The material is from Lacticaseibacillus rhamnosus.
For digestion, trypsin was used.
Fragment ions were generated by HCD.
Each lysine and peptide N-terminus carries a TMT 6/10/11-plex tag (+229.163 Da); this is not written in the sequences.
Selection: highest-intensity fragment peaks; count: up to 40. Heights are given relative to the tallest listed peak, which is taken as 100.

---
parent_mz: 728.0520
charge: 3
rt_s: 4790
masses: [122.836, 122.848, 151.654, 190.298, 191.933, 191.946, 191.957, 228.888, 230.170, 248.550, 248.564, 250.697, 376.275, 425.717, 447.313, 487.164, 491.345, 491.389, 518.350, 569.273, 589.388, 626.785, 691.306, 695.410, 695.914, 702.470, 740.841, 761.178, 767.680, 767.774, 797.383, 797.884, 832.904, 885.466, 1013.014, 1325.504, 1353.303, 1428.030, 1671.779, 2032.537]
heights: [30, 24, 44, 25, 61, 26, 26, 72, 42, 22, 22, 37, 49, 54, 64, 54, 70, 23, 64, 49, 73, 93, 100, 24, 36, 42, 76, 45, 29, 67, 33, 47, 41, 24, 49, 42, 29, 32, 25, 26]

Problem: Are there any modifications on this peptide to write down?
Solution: No, nothing to report.

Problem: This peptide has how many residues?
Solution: The peptide has 16 residues.

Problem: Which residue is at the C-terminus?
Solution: Lysine, K.

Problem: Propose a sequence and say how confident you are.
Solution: YGREDATDDEVLAAAK
Match confidence: 0.99

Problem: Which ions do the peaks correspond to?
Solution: 230.170 intact tag, 376.275 y1, 425.717 b5++, 447.313 y2, 518.350 y3, 569.273 b8++, 589.388 y4, 626.785 b9++, 691.306 b10++, 702.470 y5, 740.841 b11++, 797.383 b12++, 797.884 b12++ 13C, 832.904 b13++

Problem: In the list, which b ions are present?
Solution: b5, b8, b9, b10, b11, b12 and b13.

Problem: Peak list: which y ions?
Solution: y1, y2, y3, y4 and y5.